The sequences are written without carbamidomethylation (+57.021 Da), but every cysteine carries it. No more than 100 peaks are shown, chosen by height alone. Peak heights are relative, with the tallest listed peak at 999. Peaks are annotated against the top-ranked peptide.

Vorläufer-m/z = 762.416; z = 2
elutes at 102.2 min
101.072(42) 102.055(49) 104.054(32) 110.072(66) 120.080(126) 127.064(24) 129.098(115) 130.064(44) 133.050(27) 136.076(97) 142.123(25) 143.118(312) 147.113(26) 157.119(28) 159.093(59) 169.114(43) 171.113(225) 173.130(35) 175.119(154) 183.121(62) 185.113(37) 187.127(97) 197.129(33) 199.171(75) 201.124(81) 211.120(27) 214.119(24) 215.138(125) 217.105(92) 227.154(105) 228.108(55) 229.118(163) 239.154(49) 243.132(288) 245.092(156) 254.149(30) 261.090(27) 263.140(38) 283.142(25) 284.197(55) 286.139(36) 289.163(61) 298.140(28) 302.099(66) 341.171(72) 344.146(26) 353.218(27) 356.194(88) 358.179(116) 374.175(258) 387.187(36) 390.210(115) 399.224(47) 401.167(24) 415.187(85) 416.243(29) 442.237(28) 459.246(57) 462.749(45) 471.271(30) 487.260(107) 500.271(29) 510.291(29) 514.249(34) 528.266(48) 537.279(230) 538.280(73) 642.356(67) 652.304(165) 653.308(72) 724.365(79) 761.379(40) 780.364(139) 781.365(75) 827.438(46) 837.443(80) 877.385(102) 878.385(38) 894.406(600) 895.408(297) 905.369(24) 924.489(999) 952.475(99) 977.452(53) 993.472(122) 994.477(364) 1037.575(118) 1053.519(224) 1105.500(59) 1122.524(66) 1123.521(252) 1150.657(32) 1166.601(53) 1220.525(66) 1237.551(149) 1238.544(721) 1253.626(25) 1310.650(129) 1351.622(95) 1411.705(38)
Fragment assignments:
y1 +R: 175.119
y6: 642.356
y8 +GQ: 827.438
y9 +P: 924.489
y9++: 462.749
y10 +L: 1037.575
y11 +L: 1150.657
b2 +LE: 243.132
b3 +M: 374.175
b4 +L: 487.260
a2: 215.138
PGQ internal: 283.142
PEA internal: 298.140
Imm-Q: 101.072
Imm-E: 102.055
Imm-M: 104.054
Matches:
* LEMLLPGQPEAVAR	confident, 99%
Modifications: none
Monoisotopic mass: 1522.8177 Da
Bonds covered: 7 of 13
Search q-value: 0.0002
From protein: Glutathione synthetase (GSS, P48637)
Location: 317-330
Protein's organism: Homo sapiens
Precursor neutral mass: 1522.817 Da
Cleavage: one end was not made by the enzyme
Residues whose order the peaks leave open: L1-E2, G7-Q8, P9-A13

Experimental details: The sample was taken from Homo sapiens. Digested with trypsin. Instrument for these spectra: Q Exactive.